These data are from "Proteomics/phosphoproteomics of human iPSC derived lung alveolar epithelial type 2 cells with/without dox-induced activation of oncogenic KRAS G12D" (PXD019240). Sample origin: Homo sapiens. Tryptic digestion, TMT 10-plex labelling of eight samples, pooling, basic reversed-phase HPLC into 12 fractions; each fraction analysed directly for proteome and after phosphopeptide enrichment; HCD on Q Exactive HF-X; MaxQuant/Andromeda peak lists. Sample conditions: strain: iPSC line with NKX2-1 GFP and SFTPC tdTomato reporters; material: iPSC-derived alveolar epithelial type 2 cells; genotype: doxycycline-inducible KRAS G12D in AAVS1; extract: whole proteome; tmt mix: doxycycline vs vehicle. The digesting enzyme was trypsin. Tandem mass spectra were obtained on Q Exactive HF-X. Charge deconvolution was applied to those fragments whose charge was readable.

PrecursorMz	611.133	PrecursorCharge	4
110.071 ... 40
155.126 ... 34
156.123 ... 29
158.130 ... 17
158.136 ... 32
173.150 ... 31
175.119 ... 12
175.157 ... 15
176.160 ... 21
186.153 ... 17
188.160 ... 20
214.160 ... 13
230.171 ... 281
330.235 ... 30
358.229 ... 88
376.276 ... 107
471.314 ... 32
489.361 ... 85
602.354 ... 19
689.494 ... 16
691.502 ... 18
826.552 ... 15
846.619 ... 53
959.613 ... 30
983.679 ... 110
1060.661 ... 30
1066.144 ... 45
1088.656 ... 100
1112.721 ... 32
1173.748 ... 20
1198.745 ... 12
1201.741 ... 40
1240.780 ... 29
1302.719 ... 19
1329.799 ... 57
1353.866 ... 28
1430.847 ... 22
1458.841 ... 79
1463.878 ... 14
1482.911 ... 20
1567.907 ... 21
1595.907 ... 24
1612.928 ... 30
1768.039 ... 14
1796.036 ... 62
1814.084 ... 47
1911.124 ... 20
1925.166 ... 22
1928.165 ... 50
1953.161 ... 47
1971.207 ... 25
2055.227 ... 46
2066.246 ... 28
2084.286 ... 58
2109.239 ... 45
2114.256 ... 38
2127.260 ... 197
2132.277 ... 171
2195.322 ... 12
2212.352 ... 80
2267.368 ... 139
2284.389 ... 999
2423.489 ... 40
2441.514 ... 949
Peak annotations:
ion	m/z
y1	376.276
y2	489.361
y3	846.619
y4	983.679
y5	1112.721
y6	1240.780
y7	1353.866
y8	1482.911
y10	1971.207
y11	2084.286
b1	358.229
b2	471.314
b3	602.354
b4	959.613
b5	1088.656
b6	1201.741
b7	1329.799
b8	1458.841
b9	1595.907
b10	1953.161
b11	2066.246
a1	330.235
a5	1060.661
a6	1173.748
a8	1430.847
a9	1567.907
a10	1925.166
parent	2441.514
H immonium	110.071
cleaved tag	230.171
Candidates: {"(+229.16)-QIMK(+229.16)EIQEHK(+229.16)IK(+229.16)": "near certain"}
Modified residues: a TMT 6/10/11-plex tag on the N-terminus, a TMT 6/10/11-plex tag on K4, a TMT 6/10/11-plex tag on K10 and a TMT 6/10/11-plex tag on K12 | Intensity explained: 51% | Cleavages seen: 11 of 11 | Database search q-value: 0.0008 | Protein: Septin-7 (SEPTIN7, Q16181)